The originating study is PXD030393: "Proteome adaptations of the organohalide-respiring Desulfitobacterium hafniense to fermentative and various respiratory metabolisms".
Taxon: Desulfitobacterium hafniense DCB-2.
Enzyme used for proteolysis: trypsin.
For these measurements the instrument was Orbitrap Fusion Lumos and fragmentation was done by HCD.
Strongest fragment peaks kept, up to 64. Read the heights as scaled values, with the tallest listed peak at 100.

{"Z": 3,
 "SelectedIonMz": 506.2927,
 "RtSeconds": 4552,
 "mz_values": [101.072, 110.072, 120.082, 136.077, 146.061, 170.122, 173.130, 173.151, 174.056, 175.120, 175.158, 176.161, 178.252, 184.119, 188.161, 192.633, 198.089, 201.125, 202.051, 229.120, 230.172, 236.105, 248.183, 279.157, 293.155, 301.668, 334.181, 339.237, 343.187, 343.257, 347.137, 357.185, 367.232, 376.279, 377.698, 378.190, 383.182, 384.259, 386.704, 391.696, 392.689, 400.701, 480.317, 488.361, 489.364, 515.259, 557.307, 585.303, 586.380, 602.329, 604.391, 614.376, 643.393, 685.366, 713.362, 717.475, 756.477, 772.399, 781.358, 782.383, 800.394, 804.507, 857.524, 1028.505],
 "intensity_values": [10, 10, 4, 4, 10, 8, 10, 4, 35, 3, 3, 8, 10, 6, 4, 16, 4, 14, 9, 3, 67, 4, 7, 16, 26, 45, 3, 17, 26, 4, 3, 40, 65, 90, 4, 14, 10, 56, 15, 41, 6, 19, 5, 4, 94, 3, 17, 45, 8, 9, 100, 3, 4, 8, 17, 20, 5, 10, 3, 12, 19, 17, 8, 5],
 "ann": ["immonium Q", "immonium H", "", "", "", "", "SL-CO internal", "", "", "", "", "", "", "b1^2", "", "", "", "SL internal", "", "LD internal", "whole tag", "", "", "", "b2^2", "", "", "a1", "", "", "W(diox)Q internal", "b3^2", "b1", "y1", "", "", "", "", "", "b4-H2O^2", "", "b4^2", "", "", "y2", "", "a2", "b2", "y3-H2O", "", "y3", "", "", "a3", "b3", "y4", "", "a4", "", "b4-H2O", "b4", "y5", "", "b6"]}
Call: (tmt)-HW(diox)QSLDLK(tmt)
Reliability: 0.90
Alternatives: none in contention
Calculated monoisotopic mass: 1515.8451 Da
Error: +7.3 ppm
From protein: pyridoxal kinase (Dhaf_2653, B8FW67)